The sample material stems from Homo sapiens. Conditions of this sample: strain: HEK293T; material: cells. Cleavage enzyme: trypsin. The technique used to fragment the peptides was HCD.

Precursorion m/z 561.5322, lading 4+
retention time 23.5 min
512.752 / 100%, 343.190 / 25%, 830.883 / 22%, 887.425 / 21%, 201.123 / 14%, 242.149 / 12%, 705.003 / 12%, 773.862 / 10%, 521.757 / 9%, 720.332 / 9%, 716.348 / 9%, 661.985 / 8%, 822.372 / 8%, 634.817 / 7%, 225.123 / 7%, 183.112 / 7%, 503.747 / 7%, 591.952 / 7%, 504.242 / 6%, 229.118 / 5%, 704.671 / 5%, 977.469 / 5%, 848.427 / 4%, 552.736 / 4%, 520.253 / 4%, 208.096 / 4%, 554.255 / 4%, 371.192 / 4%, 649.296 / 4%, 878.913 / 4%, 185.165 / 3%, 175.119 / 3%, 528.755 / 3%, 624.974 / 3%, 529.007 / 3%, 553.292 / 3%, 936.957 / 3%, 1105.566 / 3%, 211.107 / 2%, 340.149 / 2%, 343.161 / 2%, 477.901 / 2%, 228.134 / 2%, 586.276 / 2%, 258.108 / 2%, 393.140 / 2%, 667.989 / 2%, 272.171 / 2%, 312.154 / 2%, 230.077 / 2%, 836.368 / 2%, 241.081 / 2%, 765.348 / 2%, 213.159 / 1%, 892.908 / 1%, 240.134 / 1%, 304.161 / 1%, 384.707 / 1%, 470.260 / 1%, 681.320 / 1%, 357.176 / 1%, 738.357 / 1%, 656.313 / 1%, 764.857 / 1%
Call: LQEVLNDYYKEKAENC(+57.02)VK
Estimated probability: 99%
Mods: carbamidomethylation on C16 | Molecular formula: C98H155N25O33S | Calculated mass: 2242.0940 Da | Precursor error: +2.5 ppm | Intensity explained: 39% | Protein match: Protein LTV1 homolog (LTV1, Q96GA3) | Species: Homo sapiens | Residues the ladder does not order: L1-Q2, N15-K18
Identified fragments: 830.883: y13++, 887.425: y14++, 242.149: b2+, 773.862: y12++, 720.332: y6+, 716.348: y11++, 822.372: y13-NH3++, 634.817: y10++, 225.123: b2-NH3+, 591.952: y14+++, 977.469: y8+, 848.427: y7+, 520.253: y4+, 554.255: y13+++, 371.192: b3+, 649.296: y5+, 878.913: y14-NH3++, 624.974: y15+++, 936.957: y15++, 1105.566: y9+, 343.161: internal LND, 477.901: y11+++, 393.140: internal NDY, 667.989: y16+++, 765.348: y12-NH3++, 470.260: b4+, 357.176: internal QEV, 764.857: y12-H2O++